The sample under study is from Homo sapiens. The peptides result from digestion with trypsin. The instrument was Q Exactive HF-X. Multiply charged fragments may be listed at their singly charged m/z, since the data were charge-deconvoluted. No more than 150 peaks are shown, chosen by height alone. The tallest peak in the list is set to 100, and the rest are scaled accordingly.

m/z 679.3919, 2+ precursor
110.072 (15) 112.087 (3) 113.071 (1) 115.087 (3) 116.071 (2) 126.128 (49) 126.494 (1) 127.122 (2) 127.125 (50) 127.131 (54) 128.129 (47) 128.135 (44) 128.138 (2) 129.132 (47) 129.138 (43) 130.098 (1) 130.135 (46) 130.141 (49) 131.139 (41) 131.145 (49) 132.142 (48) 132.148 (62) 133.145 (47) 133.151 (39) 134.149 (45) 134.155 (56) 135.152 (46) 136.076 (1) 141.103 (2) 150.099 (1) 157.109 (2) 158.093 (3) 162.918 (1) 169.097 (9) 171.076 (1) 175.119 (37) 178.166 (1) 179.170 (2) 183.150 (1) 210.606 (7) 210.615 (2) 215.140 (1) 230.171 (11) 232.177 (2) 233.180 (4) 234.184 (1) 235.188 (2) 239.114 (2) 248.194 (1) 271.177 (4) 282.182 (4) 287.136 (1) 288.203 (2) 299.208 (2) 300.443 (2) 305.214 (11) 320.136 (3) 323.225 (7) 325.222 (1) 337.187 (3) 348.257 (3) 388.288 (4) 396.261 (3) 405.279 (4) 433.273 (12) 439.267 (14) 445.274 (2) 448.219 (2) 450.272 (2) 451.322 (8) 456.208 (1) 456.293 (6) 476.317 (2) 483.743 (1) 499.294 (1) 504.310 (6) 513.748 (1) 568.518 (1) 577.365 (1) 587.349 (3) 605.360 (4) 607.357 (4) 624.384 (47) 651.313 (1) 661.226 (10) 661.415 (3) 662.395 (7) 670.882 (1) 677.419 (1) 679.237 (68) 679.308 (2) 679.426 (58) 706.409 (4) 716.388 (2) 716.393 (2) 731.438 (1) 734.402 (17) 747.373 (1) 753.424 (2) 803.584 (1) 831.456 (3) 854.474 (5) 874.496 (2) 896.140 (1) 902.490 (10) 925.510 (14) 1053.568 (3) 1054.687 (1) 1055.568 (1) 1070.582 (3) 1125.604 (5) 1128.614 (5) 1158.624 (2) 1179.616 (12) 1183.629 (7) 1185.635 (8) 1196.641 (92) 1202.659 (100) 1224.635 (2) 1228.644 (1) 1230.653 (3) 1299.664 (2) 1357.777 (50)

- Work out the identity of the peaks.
  112.087,Imm-R-NH3
126.128,tag reporter
127.122,tag reporter
127.125,tag reporter
127.131,tag reporter
128.129,tag reporter
128.135,tag reporter
128.138,tag reporter
129.132,tag reporter
129.138,tag reporter
130.135,tag reporter
130.141,tag reporter
131.139,tag reporter
131.145,tag reporter
132.142,tag reporter
132.148,tag reporter
133.145,tag reporter
133.151,tag reporter
134.149,tag reporter
134.155,tag reporter
135.152,tag reporter
157.109,y1-H2O
158.093,y1-NH3
175.119,y1
271.177,y2-NH3
282.182,internal-PAL
288.203,y2
305.214,intact tag
337.187,internal-PAPA
405.279,a1
433.273,b1
439.267,y4-NH3
450.272,internal-PAPAL
456.293,y4
476.317,a2
504.310,b2
577.365,a3
587.349,b3-H2O
605.360,b3
607.357,y6-NH3
624.384,y6
670.882,precursor-NH3^2+
706.409,a4
716.388,b4-H2O
734.402,b4
753.424,y7
831.456,b5
854.474,y8
874.496,a6
902.490,b6
925.510,y9
1070.582,b8
1357.777,precursor

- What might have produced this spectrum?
  (+304.21)-QATEPAPALR (99%)

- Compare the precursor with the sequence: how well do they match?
  The theoretical m/z is 679.3916, which gives an error of +0.5 ppm.

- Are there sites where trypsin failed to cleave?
  No.

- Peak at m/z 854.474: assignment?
  m/z 854.474 corresponds to y8, i.e. the last 8 residues (TEPAPALR), charge 1+.

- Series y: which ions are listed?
  y1, y2, y4, y6, y7, y8 and y9.